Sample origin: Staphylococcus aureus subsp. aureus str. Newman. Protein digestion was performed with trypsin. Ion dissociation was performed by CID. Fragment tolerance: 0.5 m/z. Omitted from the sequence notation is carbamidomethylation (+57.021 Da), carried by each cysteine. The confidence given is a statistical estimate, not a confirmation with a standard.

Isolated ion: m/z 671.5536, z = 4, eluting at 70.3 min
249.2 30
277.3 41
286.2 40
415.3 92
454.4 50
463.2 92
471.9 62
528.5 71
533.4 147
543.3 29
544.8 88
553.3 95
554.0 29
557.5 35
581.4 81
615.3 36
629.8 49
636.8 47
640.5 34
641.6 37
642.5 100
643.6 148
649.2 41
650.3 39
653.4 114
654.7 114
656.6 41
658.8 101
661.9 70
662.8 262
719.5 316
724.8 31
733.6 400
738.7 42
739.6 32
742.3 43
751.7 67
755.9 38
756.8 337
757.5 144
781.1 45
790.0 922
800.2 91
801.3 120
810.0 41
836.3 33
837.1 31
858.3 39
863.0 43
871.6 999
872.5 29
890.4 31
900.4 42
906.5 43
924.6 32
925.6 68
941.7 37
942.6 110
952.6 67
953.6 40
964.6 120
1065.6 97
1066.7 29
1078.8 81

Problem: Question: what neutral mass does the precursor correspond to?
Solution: Neutral mass: 2682.185 Da; formula: (m/z − 1.00728) × 4.

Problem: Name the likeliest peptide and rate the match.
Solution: NHCAYPNHAPTSDIYWNNIETR(+10) (99%)

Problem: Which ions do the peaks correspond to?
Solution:
y2: 286.2
y3: 415.3
y7(2+): 471.9
y4: 528.5
b9(2+): 533.4
y5: 642.5
b16(3+): 643.6
b18(3+): 719.5
b13(2+): 733.6
y6 or b19(3+): 756.8
b14(2+): 790.0
b20(3+): 800.2
y13(2+): 810.0
b15(2+): 871.6
y7-H2O: 924.6
y7-NH3: 925.6
y7: 942.6
b16(2+): 964.6
b9: 1065.6
b9 13C: 1066.7
b18(2+): 1078.8